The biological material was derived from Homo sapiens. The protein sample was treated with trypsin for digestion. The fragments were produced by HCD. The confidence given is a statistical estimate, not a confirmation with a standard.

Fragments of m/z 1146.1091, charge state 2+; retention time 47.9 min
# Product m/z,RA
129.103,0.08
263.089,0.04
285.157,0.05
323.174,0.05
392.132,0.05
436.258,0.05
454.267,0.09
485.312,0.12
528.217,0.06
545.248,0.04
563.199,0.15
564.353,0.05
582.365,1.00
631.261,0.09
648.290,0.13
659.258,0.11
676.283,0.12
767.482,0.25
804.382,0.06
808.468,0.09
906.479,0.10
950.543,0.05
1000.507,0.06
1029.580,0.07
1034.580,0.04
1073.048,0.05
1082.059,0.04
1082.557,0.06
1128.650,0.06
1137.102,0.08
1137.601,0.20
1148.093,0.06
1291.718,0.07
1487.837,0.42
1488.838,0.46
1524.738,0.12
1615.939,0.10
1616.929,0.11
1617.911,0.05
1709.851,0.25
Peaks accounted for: y4+ 485.312, y5+ +P 582.365, y7+ +GK 767.482, y9+ +FD 1029.580, y10+ +V 1128.650, y11+ +Y 1291.718, y13+ +PV 1487.837, y14+ +K 1615.939, y14++ 808.468, y17++ +NGI 950.543, b2+ +MM 263.089, b3+ +E 392.132, b5+ +NG 563.199, b6+ +I 676.283, b7+ +K 804.382, b9+ +PV 1000.507, b13+ 1524.738, b15+ +GK 1709.851, b19++ 1073.048, y1-H2O+ 129.103, b6-NH3+ 659.258, a6+ 648.290, parent-H2O++ 1137.102, parent-NH3++ 1137.601, internal NGI 285.157, internal PPQ 323.174, internal PPQL 436.258, y13+ iso1 1488.838, y14+ iso1 1616.929
Putative peptide: MMENGIKPVYVFDGKPPQLK (0.99)
Modifications: none | Mass error: +8.0 ppm | Matched intensity: 87% | Protein match: Flap endonuclease 1 (FEN1, P39748) | Precursor neutral mass: 2290.204 Da